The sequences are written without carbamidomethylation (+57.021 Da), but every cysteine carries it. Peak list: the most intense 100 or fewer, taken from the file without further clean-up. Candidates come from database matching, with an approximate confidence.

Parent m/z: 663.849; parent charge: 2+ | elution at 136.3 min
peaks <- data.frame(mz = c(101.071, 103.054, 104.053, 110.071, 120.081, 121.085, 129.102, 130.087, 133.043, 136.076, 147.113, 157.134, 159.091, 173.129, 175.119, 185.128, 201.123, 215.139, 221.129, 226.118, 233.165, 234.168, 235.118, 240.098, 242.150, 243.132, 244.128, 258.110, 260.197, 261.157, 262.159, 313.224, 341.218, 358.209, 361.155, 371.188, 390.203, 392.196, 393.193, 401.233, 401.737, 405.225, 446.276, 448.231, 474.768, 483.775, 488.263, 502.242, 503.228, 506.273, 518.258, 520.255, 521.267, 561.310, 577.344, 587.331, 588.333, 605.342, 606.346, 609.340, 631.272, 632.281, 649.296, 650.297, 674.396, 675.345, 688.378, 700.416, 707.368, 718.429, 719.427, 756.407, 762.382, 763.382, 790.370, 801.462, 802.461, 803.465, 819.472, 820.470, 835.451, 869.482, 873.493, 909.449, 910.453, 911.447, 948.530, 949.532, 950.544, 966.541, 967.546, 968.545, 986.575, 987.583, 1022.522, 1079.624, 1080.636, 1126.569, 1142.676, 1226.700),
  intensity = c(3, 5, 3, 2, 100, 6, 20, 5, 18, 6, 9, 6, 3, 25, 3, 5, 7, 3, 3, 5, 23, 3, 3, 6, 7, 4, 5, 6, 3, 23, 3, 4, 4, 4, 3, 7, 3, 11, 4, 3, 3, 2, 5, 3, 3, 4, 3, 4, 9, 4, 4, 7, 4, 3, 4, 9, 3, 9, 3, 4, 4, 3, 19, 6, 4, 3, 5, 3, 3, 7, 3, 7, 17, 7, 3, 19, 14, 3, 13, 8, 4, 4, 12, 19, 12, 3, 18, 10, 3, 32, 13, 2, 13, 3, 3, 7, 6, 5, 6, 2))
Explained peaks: 120.081 = immonium F | 966.541 = y7 | 173.129 = a2 | 129.102 = y1-H2O | 133.043 = immonium C(cam) | 967.546 = y7+i | 147.113 = y1 | 201.123 = b2 | 756.407 = y5 | 121.085 = immonium F+i | 136.076 = immonium Y | 1126.569 = y8 | 130.087 = y1-NH3 | 446.276 = y3 | 483.775 = y7^2 | 609.340 = y4 | 358.209 = internal PLF | 361.155 = b3 | 260.197 = y2 | 159.091 = immonium W | 968.545 = y7+2i
Shortlist:
* SICPLFYWLK [near certain, 99%]
Modifications: only the fixed ones
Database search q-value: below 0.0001
Taxon: Mus musculus
Precursor neutral mass: 1325.683 Da
Stretches of unproven order: S1-I2, P4-L5
Probably co-isolated: ALGVLAQLIWSR [z=2] - 175.119 = y1 | 185.128 = b2 | 242.150 = b3 | 341.218 = b4 | 448.231 = y3 | 561.310 = y4 | 674.396 = y5 | 802.461 = y6 | 873.493 = y7 | 986.575 = y8

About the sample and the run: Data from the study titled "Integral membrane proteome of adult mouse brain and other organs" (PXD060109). The material is from Mus musculus. Conditions of this sample: genotype: wild type; material: forebrain; extract: integral membrane fraction (carbonate-extracted); time: adult. The digesting enzyme was trypsin.